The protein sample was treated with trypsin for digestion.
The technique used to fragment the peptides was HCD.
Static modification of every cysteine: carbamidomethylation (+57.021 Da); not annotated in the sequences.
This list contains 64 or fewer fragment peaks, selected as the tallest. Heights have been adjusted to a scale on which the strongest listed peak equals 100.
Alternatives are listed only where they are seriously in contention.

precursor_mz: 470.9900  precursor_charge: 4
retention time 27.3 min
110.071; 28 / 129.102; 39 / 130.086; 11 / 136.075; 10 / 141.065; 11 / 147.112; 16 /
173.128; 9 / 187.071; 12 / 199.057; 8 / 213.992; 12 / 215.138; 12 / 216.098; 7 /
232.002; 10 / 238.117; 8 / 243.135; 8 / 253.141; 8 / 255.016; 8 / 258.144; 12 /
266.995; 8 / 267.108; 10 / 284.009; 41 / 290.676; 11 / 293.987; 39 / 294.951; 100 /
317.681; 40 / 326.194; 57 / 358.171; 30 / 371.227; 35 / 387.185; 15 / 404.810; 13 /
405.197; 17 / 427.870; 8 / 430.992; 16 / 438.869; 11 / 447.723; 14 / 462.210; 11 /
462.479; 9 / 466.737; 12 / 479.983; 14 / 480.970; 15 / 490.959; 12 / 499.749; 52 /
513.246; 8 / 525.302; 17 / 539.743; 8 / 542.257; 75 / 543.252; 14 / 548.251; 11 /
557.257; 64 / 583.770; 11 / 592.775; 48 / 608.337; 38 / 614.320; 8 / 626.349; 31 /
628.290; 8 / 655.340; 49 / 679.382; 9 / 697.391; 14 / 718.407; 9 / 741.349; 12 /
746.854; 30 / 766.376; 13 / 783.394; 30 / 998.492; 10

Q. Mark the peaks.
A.
147.112,y1
405.197,y3
542.257,y4
655.340,y5
783.394,y6
998.492,y8
499.749,y8(2+)
557.257,y9(2+)
592.775,y10(2+)
628.290,y11(2+)
371.227,b3
525.302,b5
626.349,b6
697.391,b7
129.102,y1-H2O
130.086,y1-NH3
258.144,y2-H2O
387.185,y3-H2O
766.376,y6-NH3
447.723,y7-NH3(2+)
548.251,y9-H2O(2+)
583.770,y10-H2O(2+)
746.854,y14-H2O(2+)
608.337,b6-H2O
679.382,b7-H2O
466.737,parent-NH3(4+)
187.071,int. AD
215.138,int. IE-CO
216.098,int. SQ
243.135,int. IE
267.108,int. HE
110.071,H immonium

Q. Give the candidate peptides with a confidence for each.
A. KIEPGTAADSQQIHEEK
Estimated confidence: 0.99

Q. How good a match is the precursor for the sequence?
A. Theory gives m/z 470.9892; the error is then +1.8 ppm.

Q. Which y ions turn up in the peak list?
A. y1, y3, y4, y5, y6, y8, y9, y10 and y11.

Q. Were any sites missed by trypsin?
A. 1 in total, after K1.